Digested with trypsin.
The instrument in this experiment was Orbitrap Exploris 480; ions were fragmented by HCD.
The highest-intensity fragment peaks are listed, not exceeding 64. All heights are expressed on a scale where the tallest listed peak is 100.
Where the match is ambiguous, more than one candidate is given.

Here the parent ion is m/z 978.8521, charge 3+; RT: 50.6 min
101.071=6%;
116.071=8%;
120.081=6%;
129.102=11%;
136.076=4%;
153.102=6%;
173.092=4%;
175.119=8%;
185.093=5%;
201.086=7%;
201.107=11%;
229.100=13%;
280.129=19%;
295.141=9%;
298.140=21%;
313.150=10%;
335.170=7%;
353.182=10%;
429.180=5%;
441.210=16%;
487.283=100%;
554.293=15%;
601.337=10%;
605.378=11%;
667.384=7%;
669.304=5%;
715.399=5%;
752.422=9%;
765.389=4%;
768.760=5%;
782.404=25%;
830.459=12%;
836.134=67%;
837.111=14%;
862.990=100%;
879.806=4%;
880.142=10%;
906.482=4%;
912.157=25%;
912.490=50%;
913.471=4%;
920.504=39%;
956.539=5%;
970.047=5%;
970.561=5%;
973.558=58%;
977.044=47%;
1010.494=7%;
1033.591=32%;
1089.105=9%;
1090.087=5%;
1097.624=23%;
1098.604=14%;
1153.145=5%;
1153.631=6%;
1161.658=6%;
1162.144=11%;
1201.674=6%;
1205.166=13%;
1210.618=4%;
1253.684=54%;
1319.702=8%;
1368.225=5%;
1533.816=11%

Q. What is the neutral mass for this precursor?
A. In daltons, 2933.534, from (m/z − 1.00728) × 3.

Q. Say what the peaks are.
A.
175.119 y1
605.378 y5
973.558 y8
487.283 y8++
1201.674 y10
601.337 y10++
715.399 y12++
862.990 y15++
920.504 y16++
977.044 y17++
1033.591 y18++
1097.624 y19++
1161.658 y20++
1205.166 y21++
1253.684 y22++
879.806 y23+++
912.157 y24+++
201.086 b2
298.140 b3
429.180 b4
956.539 y8-NH3
1089.105 y19-NH3++
1153.145 y20-NH3++
280.129 b3-H2O
173.092 a2
185.093 internal-PS
201.107 internal-PM-CO
229.100 internal-PM
295.141 internal-PSQ-H2O
313.150 internal-PSQ
441.210 internal-PSQQ
554.293 internal-PSQQL
669.304 internal-PMPSQQ
101.071 imm(Q)
120.081 imm(F)
880.142 y23+++ isotope
912.490 y24+++ isotope

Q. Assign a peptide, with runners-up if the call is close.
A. EAPMPSQQLLDPVVLDLDPRDFAVIR
P(correct): 99%